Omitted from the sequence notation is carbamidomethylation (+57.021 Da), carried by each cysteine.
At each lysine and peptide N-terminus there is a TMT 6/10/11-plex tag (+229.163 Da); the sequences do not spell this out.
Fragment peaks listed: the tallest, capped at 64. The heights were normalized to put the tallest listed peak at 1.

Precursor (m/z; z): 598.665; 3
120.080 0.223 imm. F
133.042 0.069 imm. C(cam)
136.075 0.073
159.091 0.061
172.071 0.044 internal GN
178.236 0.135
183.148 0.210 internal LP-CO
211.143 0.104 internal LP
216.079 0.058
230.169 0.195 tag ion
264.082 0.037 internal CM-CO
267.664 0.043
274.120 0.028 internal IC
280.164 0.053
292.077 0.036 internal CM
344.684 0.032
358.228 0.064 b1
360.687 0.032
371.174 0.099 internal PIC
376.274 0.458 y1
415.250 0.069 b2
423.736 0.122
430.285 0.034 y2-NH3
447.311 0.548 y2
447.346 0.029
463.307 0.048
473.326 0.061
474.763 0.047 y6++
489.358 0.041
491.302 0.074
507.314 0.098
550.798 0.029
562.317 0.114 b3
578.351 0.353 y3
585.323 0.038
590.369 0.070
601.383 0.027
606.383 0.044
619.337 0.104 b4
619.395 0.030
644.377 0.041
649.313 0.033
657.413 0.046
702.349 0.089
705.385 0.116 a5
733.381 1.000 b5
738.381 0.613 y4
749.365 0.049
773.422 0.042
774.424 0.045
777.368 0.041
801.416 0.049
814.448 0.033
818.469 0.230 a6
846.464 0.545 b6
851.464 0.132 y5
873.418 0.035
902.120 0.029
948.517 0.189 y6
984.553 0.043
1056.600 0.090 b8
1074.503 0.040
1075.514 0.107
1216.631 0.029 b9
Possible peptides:
#1 QGFGNLPICMAK 0.99
Modified residues: only the fixed ones
Calculated monoisotopic mass: 1792.9734 Da
Neutral mass: 1792.973 Da
Residues whose order the peaks leave open: none

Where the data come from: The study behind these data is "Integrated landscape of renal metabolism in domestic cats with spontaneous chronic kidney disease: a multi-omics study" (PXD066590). The sample was sourced from Felis catus. The sample: material: kidney cortex. Protein cleavage by trypsin. Source instrument: Orbitrap Fusion Lumos.